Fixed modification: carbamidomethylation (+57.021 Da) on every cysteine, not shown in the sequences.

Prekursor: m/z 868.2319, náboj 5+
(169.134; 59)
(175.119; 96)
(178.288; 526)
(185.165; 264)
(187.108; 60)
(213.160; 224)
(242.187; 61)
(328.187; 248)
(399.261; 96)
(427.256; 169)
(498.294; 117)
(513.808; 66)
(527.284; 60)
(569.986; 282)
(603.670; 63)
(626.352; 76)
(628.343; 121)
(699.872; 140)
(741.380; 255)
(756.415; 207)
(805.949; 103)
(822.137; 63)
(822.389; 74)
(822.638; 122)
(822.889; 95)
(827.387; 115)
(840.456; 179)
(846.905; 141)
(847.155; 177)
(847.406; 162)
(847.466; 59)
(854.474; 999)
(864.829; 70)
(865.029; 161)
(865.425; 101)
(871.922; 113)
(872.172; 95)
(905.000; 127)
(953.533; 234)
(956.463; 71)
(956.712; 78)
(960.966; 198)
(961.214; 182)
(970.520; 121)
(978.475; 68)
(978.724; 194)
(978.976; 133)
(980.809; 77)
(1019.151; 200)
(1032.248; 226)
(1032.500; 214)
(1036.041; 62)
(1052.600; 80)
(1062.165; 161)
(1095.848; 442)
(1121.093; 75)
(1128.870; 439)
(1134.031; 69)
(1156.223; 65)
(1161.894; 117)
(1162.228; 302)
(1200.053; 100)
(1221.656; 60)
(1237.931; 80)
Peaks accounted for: 175.119 is y1; 185.165 is a2; 213.160 is b2; 328.187 is b3; 399.261 is a4; 427.256 is b4; 498.294 is b5; 513.808 is y8 2+; 569.986 is y15 3+; 603.670 is y16 3+; 626.352 is b6; 628.343 is y11 2+; 699.872 is y12 2+; 741.380 is b7; 756.415 is y13 2+; 805.949 is y14 2+; 864.829 is p-NH3 5+; 865.029 is p-NH3 5+ isotope; 905.000 is y16 2+; 953.533 is b9; 970.520 is y17 2+; 980.809 is y26 3+; 1019.151 is y27 3+; 1036.041 is y18 2+; 1052.600 is b10; 1062.165 is y28 3+; 1095.848 is y29 3+; 1121.093 is y20 2+; 1128.870 is y30 3+; 1134.031 is b21 2+; 1161.894 is y31 3+; 1162.228 is y31 3+ isotope; 1237.931 is y33 3+
Best candidate: LVDVAQDLVVTEDDCGTHEGIMMTPVIE(me)GGDVKE(me)PLRDR (40%); LVDVAQDLVVTEDDCGTHEGIMMTPVIE(me)GGDVKEPLR(me)DR (20%); LVDVAQDLVVTEDDCGTHEGIMMTPVIE(me)GGDVKEPLRD(me)R (15%); LVDVAQDLVVTEDDCGTHEGIMMTPVIE(me)GGDVK(me)EPLRDR (5%)
Protein: DNA-directed RNA polymerase subunit beta' (rpoC, P0A8T8)
Position in protein: 800-838
Observed mass: 4336.123 Da

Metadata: The sample originates from Escherichia coli. The sample: fraction: peptide SEC fraction 5. Digestion was done with trypsin. The fragmentation method was HCD, and the measurements were made on Orbitrap Fusion Lumos.